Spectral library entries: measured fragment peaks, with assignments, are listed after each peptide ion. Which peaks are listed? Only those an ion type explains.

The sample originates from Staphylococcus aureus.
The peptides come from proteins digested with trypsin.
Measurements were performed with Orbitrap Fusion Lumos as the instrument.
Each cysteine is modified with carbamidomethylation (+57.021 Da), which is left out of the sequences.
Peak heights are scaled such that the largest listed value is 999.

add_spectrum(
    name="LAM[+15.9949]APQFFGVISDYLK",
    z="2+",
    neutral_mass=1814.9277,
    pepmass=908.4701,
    mzs=np.array([120.080,129.102,136.075,147.113,185.128,191.084,219.079,226.118,260.197,268.165,290.118,332.163,339.204,366.129,373.188,403.202,423.257,520.252,538.288,625.321,676.348,707.372,738.403,837.468,876.478,894.493,1041.559,1188.629,1316.682,1413.740,1484.759,1614.767]),
    intensities=np.array([139,37,46,39,80,77,111,183,46,49,57,343,30,40,113,69,70,44,54,236,146,55,200,44,33,285,402,389,102,999,75,40]),
    ann=["Imm-F","y1-H2O","Imm-Y","y1","b2","internal AM[+15.9949]-CO","internal AM[+15.9949]","internal PQ","y2","b3-CH4SO","internal AM[+15.9949]A","b3","b4-CH4SO","internal SDY","internal PQF","b4","y3","internal PQFF","y4","y5","internal PQFFGV","y12^2","y6","y7","y8-H2O","y8","y9","y10","y11","y12","y13","y14-NH3"]
)
Probability: 0.99